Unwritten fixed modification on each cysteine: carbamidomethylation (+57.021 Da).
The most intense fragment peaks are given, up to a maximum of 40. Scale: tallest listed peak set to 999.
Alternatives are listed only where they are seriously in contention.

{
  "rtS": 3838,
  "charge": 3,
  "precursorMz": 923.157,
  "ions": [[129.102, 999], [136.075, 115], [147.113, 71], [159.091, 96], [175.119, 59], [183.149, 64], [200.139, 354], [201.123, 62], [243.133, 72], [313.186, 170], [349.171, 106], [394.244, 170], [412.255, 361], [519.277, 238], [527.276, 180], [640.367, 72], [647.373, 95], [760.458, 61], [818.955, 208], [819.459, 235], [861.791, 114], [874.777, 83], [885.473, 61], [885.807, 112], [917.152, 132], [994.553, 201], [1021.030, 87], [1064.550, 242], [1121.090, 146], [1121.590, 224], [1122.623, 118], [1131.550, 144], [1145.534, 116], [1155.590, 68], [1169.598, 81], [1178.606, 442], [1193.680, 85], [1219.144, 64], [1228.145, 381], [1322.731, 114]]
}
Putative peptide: (ac)-AAKVDLSTSTDWKEAKSFLKGLSDK (confidence 99%)
Monoisotopic mass: 2766.4440 Da; Precursor neutral mass: 2766.449 Da; Order not fixed by the main ion series: T8-D11, W12-K13, A15-K16, S17-F18, G21-L22, S23-D24
Assignments: y1-H2O at 129.102 | y21^2 at 1178.606 | y22^2 at 1228.145 | b4 at 412.255 | int AK at 200.139 | y19^2 at 1064.550 | y5 at 519.277 | y14^2 13C at 819.459 | y20^2 13C at 1121.590 | y14^2 at 818.955 | y9 at 994.553 | b5 at 527.276 | b3 at 313.186 | b4-H2O at 394.244 | y20^2 at 1121.090 | b11 at 1131.550 | parent-H2O^3 at 917.152 | y23^3 at 861.791 | y12 at 1322.731 | y24^3 13C at 885.807 | y3 at 349.171 | immonium W at 159.091 | y6 at 647.373 | y18^2 at 1021.030 | y11 at 1193.680 | y21-H2O^2 at 1169.598 | b6 at 640.367 | y1 at 147.113 | y22-H2O^2 at 1219.144 | int LS at 201.123 | y24^3 at 885.473 | y7 at 760.458

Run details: The sample was prepared from Homo sapiens. Fragmentation method: HCD.